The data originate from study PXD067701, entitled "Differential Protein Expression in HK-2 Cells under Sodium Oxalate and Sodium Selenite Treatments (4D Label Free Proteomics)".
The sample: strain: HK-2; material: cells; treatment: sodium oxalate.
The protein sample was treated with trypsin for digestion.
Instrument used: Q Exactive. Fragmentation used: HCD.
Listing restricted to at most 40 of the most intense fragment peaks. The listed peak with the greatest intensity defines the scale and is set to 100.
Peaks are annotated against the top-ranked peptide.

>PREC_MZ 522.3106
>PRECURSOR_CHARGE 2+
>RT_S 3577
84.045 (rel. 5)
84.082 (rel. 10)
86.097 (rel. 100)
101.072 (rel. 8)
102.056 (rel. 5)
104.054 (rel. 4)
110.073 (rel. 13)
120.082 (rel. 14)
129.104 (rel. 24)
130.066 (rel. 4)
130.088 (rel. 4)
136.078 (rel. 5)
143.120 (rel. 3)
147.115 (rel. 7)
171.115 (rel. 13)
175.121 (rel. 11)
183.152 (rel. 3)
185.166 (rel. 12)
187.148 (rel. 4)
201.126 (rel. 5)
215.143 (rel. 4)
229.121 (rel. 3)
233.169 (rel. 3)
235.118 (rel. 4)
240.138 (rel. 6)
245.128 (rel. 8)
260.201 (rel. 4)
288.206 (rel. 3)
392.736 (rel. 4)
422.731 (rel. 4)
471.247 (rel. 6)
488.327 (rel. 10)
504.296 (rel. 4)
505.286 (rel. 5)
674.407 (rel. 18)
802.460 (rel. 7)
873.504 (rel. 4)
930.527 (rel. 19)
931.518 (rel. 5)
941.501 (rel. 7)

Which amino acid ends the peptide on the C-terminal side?
Arginine, R.

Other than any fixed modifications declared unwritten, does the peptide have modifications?
Nope.

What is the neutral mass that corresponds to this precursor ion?
1042.607 Da, where the mass equals 2 times (m/z − 1.00728).

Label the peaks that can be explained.
y1+ +R: 175.12
y2+ +L: 288.21
y4+ +SI: 488.33
y5+ +W: 674.41
y6+ +Q: 802.46
y7+ +A: 873.50
y8+ +G: 930.53
b2+ +IG: 171.12
y6-H2O++: 392.74
a2+: 143.12
internal SI: 201.13
immonium Q-NH3: 84.05
immonium L/I: 86.10
immonium Q: 101.07

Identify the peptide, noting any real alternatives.
  IGAQWSILR [0.99]

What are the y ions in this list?
y1, y2, y4, y5, y6, y7 and y8.